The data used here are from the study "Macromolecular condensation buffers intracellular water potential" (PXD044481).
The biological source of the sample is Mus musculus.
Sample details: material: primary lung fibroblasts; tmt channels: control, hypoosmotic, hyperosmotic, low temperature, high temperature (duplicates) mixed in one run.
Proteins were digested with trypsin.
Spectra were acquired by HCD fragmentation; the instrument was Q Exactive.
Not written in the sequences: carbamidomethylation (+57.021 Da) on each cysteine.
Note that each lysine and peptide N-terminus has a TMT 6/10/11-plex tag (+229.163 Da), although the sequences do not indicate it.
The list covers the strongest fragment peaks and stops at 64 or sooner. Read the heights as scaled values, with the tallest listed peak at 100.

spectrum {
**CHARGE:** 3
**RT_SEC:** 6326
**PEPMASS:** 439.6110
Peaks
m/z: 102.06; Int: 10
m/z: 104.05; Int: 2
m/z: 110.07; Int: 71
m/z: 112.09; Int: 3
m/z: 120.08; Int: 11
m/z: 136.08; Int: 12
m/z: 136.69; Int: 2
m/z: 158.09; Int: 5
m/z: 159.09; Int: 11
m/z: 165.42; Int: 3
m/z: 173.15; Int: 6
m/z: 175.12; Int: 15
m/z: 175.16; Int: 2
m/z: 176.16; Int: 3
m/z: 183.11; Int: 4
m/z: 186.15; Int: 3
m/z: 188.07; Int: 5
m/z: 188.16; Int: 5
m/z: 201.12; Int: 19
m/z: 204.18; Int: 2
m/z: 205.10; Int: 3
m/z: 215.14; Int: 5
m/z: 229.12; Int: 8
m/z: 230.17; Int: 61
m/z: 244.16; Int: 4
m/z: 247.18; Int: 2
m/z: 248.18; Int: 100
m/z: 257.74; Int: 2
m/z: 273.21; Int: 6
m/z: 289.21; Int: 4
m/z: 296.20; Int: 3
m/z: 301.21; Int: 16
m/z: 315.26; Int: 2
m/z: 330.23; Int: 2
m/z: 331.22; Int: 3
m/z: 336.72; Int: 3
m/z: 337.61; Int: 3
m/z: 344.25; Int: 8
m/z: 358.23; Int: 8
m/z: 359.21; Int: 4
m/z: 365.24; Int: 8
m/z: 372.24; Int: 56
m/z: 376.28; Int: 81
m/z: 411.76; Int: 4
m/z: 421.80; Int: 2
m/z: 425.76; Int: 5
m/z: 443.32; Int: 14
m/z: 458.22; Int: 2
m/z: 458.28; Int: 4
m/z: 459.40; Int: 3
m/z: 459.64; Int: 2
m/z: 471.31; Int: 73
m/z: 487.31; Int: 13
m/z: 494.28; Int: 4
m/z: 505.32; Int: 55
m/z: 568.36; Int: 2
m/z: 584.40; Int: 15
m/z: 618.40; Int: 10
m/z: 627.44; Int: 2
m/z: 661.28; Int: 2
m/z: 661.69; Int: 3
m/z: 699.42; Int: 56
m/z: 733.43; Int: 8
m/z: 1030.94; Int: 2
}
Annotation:
mz,ion
376.28,y1 +K
505.32,y2 +E
618.40,y3 +L
733.43,y4 +D
301.21,b1 +A
372.24,b2 +A
471.31,b3 +V
584.40,b4 +L
699.42,b5 +D
487.31,y2-H2O
244.16,y2-H2O²⁺
273.21,a1
344.25,a2
443.32,a3
201.12,internal-LD-CO
229.12,internal-LD
102.06,immonium E
230.17,whole tag
Likeliest peptide: AAVLDLEK (prob. 0.99)
Modifications: only the fixed ones
Calculated monoisotopic mass: 1315.8117 Da
Share of listed intensity explained: 59%
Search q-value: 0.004
Protein match: Early endosome antigen 1 (Eea1, Q8BL66)
Location: 885-892
Neutral mass: 1315.811 Da
Stretches of unproven order: none